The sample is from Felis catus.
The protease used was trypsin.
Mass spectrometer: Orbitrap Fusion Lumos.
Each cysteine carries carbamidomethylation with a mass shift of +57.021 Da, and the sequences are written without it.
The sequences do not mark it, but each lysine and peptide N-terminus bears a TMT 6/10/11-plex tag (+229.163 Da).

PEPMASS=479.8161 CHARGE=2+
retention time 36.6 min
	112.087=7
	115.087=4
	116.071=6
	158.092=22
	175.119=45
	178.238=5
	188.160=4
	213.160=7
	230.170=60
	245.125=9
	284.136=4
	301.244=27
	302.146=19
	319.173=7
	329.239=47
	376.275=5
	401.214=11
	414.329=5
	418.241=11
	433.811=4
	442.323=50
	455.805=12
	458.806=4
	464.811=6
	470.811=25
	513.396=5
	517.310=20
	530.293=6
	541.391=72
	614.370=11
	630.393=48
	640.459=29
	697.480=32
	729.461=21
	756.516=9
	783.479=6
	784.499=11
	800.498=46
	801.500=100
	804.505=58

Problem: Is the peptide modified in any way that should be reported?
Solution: Negative.

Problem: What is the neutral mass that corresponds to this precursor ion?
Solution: It is 957.618 Da, since (m/z − 1.00728) × 2 gives that value.

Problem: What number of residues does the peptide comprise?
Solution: Number of residues: 7.

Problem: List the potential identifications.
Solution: VIVVGSR
Confidence in the match: 99%

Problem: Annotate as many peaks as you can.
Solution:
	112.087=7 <immonium R-NH3>
	115.087=4 <unassigned>
	116.071=6 <unassigned>
	158.092=22 <y1-NH3>
	175.119=45 <y1>
	178.238=5 <unassigned>
	188.160=4 <unassigned>
	213.160=7 <IV internal>
	230.170=60 <intact tag>
	245.125=9 <y2-NH3>
	284.136=4 <unassigned>
	301.244=27 <a1>
	302.146=19 <y3-NH3>
	319.173=7 <y3>
	329.239=47 <b1>
	376.275=5 <unassigned>
	401.214=11 <y4-NH3>
	414.329=5 <a2>
	418.241=11 <y4>
	433.811=4 <unassigned>
	442.323=50 <b2>
	455.805=12 <unassigned>
	458.806=4 <unassigned>
	464.811=6 <unassigned>
	470.811=25 <precursor-H2O(2+)>
	513.396=5 <a3>
	517.310=20 <y5>
	530.293=6 <unassigned>
	541.391=72 <b3>
	614.370=11 <unassigned>
	630.393=48 <y6>
	640.459=29 <b4>
	697.480=32 <b5>
	729.461=21 <unassigned>
	756.516=9 <unassigned>
	783.479=6 <unassigned>
	784.499=11 <unassigned>
	800.498=46 <unassigned>
	801.500=100 <unassigned>
	804.505=58 <unassigned>

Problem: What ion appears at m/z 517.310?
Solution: The ion observed at m/z 517.310 is y5. It represents the last 5 residues (VVGSR), charge 1+.

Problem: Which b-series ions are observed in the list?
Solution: b1, b2, b3, b4 and b5.

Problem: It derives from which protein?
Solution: Enoyl reductase (ER) domain-containing protein (CRYZ, A0ABI7XTE9), residues 264 to 270.